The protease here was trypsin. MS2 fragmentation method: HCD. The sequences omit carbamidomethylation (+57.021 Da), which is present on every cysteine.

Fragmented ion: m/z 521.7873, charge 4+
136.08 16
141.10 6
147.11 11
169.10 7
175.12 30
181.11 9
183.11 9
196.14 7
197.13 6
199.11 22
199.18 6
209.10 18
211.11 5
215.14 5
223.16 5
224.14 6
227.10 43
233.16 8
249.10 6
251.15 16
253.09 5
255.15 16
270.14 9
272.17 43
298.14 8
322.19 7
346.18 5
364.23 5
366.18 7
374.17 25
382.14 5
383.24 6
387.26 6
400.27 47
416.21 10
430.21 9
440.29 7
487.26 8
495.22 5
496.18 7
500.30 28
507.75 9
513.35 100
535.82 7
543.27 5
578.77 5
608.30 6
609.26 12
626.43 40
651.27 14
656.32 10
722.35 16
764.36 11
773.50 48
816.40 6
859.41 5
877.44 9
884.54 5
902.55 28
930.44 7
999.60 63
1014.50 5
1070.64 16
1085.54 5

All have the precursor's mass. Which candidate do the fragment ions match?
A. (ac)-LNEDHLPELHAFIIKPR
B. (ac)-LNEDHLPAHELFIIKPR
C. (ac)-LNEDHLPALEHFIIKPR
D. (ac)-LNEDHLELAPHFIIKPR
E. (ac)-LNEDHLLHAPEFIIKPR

Final answer: E, (ac)-LNEDHLLHAPEFIIKPR. b and y ion matches: 11 for A, 11 for B, 11 for C, 11 for D and 21 for E.

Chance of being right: 0.99
Assigned peaks:
ion	m/z
int. AP-CO	141.10
int. AP	169.10
y1	175.12
int. HA-CO	181.11
int. PE-CO	199.11
int. HA	209.10
int. HL-CO	223.16
int. PE	227.10
int. HL	251.15
int. DH	253.09
y2-NH3	255.15
b2	270.14
y2	272.17
int. APE	298.14
int. LHA	322.19
int. HLL	364.23
int. DHL	366.18
b6-NH3 2+	374.17
int. EDH	382.14
y3-NH3	383.24
y6 2+	387.26
y3	400.27
int. PEFI	487.26
int. EDHL	495.22
int. NEDH	496.18
y8 2+	500.30
b8 2+	507.75
y4	513.35
y9 2+	535.82
b9 2+	543.27
y5	626.43
b5	651.27
b11 2+	656.32
b6	764.36
y6	773.50
b7	877.44
y7-H2O	884.54
y7	902.55
y8	999.60
b8	1014.50
y9	1070.64
b9	1085.54